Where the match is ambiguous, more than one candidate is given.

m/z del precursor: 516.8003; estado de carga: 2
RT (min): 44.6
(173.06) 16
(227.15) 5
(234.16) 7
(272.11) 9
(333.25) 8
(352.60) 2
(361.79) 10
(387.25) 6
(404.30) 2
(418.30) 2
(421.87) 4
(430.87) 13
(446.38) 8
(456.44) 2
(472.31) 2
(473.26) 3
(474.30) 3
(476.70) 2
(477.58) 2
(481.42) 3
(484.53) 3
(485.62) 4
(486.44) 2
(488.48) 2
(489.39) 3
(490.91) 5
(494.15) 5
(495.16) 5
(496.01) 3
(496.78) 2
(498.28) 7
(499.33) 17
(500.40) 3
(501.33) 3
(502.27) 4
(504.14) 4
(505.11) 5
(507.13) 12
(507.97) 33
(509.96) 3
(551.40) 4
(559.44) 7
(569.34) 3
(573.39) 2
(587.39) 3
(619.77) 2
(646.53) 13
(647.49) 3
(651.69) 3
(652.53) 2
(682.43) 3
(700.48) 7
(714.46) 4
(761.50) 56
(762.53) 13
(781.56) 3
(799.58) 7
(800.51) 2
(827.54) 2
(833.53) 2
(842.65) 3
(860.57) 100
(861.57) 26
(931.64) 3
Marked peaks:
173.06	b2
234.16	y2
272.11	b3
333.25	y3
387.25	b4
430.87	y8 2+
446.38	y4
474.30	b5
507.97	prec-H2O 2+
559.44	y5
569.34	b6-H2O
587.39	b6
646.53	y6
647.49	y6 isotope
682.43	b7-H2O
700.48	b7
761.50	y7
762.53	y7 isotope
781.56	b8-H2O
799.58	b8
800.51	b8 isotope
842.65	y8-H2O
860.57	y8
861.57	y8 isotope
931.64	y9
Candidate sequences:
#1 TAVN(deam)SILVSK (prob. 0.99)
Chemical formula: C45H81N11O16
Calculated mass: 1031.5863 Da
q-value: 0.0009
From protein: Aldehyde-alcohol dehydrogenase (adhE1, Q184F6)
Measured neutral mass: 1031.586 Da

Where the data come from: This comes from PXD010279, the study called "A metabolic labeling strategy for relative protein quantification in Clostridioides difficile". This one is from Clostridioides difficile 630. Recorded for this sample: strain: 630Δerm; material: cells; extract: cytosolic protein fraction; medium: brain heart infusion (BHI) complex medium; time: early stationary phase; internal standard: 15N-labelled cells grown on 15N-CDCM. Protease: trypsin. Recorded with CID fragmentation (instrument: LTQ Orbitrap Velos). Fragment m/z values are accurate only to about 0.5.